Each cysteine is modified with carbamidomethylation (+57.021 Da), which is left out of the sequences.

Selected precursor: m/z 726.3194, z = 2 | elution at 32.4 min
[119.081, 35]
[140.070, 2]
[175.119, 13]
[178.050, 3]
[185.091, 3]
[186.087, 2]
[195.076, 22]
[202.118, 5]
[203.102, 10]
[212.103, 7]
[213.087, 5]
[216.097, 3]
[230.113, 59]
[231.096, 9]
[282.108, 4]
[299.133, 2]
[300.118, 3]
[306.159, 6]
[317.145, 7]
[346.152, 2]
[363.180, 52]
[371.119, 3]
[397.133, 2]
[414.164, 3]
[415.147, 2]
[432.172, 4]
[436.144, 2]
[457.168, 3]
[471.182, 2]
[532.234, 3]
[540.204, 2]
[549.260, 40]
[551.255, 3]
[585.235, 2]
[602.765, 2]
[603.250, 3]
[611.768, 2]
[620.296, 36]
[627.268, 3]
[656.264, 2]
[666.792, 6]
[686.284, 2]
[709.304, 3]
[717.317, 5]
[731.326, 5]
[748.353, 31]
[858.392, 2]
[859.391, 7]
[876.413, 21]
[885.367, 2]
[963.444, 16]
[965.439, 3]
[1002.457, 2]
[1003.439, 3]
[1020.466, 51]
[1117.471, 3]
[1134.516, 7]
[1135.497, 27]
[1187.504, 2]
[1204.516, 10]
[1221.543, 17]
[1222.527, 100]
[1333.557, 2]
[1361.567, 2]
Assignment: TQSN(deam)GSQQAWGMR
Probability: 0.99
Runners-up: none close
Modifications: deamidation on N4 | Elemental formula: C58H90N20O22S | Explained intensity: 78% | Source protein: Band 4.1-like protein 5 (EPB41L5, Q9HCM4) | Residues: 400-412 | Organism: Homo sapiens | Measured neutral mass: 1450.624 Da
Matched peaks: 1222.527: y11; 230.113: b2; 363.180: y3; 1020.466: y9; 549.260: y4; 620.296: y5; 748.353: y6; 1135.497: y10; 876.413: y7; 963.444: y8; 175.119: y1; 1204.516: y11-18; 212.103: b2-18; 317.145: b3; 859.391: y7-17; 666.792: y12-18^2; 306.159: y2; 202.118: a2; 717.317: parent-18^2; 731.326: y6-17; 213.087: b2-17; 432.172: b4; 414.164: b4-18; 300.118: b3-17; 1003.439: y9-17; 216.097: internal QS; 532.234: y4-17; 603.250: y11-17^2; 602.765: y11-18^2; 1002.457: y9-18; 1333.557: y12-17; 299.133: b3-18; 885.367: b9-18; 611.768: y11^2; 415.147: b4-17; 471.182: b5-18; 346.152: y3-17

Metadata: Biological source: Homo sapiens. Note that fragmentation was by HCD.